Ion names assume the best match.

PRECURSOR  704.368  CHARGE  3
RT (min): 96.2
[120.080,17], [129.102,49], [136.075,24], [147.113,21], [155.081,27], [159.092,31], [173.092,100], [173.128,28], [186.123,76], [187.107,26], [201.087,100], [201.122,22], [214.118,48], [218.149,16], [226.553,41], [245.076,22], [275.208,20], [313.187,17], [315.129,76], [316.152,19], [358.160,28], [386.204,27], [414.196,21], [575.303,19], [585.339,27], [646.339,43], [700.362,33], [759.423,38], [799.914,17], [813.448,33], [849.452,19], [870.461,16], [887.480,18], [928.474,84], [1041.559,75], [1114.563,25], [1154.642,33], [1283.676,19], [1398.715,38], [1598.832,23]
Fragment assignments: 120.080 is imm(F), 129.102 is y1-H2O, 136.075 is imm(Y), 147.113 is y1, 173.092 is a2, 173.128 is internal-SL-CO, 186.123 is internal-NV-CO, 187.107 is internal-VS, 201.087 is b2, 201.122 is internal-SL, 214.118 is internal-NV, 245.076 is internal-DE, 275.208 is y2, 313.187 is internal-NVV, 315.129 is b3, 316.152 is internal-SLD, 358.160 is internal-LDE, 386.204 is a4, 414.196 is b4, 585.339 is y4, 700.362 is y5, 799.914 is y13^2, 813.448 is y6, 849.452 is y14^2, 928.474 is y7, 1041.559 is y8, 1154.642 is y9, 1283.676 is y10, 1398.715 is y11, 1598.832 is y13
Peptide matches:
#1 AENVVSLDELIDIDYFKK	99%
Modified residues: none | Bonds covered: 14 of 17 | Protein: Methionine--tRNA ligase (metG, H9UC66) | Residues: 538-555 | Cleavage: one end was not made by the enzyme

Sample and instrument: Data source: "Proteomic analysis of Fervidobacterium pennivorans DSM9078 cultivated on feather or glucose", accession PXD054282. Species: Fervidobacterium pennivorans DSM 9078. Experimental condition: strain: DSM 9078; genome: CP003260. Enzymatic digestion was performed using trypsin. Analysis was carried out on Orbitrap Exploris 480.